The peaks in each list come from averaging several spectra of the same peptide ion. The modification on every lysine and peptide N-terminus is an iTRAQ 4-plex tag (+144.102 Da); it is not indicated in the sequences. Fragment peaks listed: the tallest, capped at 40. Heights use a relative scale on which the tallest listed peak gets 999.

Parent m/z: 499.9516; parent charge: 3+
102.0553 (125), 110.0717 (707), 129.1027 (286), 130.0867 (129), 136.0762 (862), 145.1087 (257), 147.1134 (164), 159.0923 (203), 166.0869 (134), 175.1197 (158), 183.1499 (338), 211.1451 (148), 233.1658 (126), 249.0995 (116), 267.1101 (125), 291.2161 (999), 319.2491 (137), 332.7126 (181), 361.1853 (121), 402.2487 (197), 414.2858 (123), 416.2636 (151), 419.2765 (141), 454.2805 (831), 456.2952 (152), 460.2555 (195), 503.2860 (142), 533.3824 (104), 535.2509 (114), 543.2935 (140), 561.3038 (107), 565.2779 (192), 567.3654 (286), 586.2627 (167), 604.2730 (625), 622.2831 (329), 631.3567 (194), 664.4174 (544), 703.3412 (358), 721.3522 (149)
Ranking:
1. TDSSSVIPLYK, confident
Modifications: only the fixed ones
Elemental formula: C62[13C]6H112N14[15N]2O21
Order not fixed by the main ion series: T1-D2
Matched peaks: 291.2161 (y1) | 454.2805 (y2) | 567.3654 (y3) | 664.4174 (y4) | 332.7126 (y4²⁺) | 361.1853 (b2) | 535.2509 (b4) | 622.2831 (b5) | 721.3522 (b6) | 604.2730 (b5-H2O) | 703.3412 (b6-H2O) | 183.1499 (internal IP-CO) | 211.1451 (internal IP) | 136.0762 (immonium Y) | 145.1087 (whole tag)

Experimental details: Sample from Plasmodium falciparum. Fragmentation method: HCD.